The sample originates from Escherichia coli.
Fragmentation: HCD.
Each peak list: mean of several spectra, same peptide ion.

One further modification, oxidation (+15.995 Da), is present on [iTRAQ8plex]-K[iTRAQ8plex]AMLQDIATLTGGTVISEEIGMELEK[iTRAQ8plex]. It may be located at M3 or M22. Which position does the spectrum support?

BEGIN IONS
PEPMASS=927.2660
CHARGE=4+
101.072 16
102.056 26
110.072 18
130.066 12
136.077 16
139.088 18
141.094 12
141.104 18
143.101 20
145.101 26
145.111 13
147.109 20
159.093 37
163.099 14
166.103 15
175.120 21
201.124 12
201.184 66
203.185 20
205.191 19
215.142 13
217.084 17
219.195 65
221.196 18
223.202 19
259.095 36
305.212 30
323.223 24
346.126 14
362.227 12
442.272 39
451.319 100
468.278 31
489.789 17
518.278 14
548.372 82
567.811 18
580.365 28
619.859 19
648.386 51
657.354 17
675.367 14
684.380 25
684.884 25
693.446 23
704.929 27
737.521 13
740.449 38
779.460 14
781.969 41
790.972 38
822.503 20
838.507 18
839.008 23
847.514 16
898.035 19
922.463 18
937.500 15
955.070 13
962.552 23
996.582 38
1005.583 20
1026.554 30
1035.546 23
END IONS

It is M22, and not M3, that fits b6²⁺ at 648.386, b8²⁺ at 740.449 and b9²⁺ at 790.972. Modification site M22, peptide [iTRAQ8plex]-K[iTRAQ8plex]AMLQDIATLTGGTVISEEIGM[Oxidation]ELEK[iTRAQ8plex].

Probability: 99%
Explained peaks:
y1	451.319
y2	580.365
y3	693.446
y4	822.503
y6	1026.554
b1	737.521
b6²⁺	648.386
b7²⁺	704.929
b8²⁺	740.449
b9²⁺	790.972
b10²⁺	847.514
b11²⁺	898.035
b13²⁺	955.070
b14²⁺	1005.583
y6-CH4SO	962.552
b9-H2O²⁺	781.969
b10-H2O²⁺	838.507
b10-NH3²⁺	839.008
b14-H2O²⁺	996.582
internal-SEE	346.126
imm Q	101.072
imm E	102.056
intact tag	305.212